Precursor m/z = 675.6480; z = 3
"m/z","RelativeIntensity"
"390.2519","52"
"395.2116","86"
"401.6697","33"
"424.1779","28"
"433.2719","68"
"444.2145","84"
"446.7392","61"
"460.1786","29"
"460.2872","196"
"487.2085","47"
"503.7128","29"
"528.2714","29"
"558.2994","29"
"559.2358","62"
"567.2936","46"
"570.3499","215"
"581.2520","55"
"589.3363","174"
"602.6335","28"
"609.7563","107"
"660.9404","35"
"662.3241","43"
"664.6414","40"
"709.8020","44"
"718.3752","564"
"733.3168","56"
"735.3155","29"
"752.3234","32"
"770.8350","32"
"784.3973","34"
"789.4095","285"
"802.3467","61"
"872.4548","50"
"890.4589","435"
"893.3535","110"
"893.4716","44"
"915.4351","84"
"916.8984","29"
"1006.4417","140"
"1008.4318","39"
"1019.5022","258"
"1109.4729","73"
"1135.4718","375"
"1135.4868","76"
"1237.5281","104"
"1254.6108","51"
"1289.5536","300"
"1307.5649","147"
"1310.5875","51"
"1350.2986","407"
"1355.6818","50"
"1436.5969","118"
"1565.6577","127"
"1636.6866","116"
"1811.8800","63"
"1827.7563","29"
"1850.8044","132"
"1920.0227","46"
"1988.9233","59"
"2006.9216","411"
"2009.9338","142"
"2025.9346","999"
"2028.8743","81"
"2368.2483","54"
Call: KM[Oxidation]EDGVGC[Carbamidomethyl]LETAEEAK[hydroxyisobutyryl]R, 90%
Modifications: oxidation on M2, carbamidomethylation on C8 and hydroxyisobutyrylation on K16
Error: +1.5 ppm
Bond coverage: 10 of 16
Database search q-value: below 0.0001
Organism: Mus musculus
Matched peaks: 460.2872 y3, 589.3363 y4, 718.3752 y5, 789.4095 y6, 395.2116 y6^2, 890.4589 y7, 1019.5022 y8, 733.3168 b7, 893.3535 b8, 1006.4417 b9, 503.7128 b9^2, 1135.4718 b10, 1307.5649 b12, 1436.5969 b13, 1565.6577 b14, 1636.6866 b15, 1850.8044 b16, 872.4548 y7-H2O, 559.2358 b10-H2O^2, 609.7563 b11-H2O^2, 1289.5536 b12-H2O, 709.8020 b13-H2O^2, 916.8984 b16-H2O^2

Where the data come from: Source organism: Mus musculus. Peptides were generated by digestion with trypsin. Instrument used: timsTOF Pro. Note that fragments of known charge are reported as if singly charged.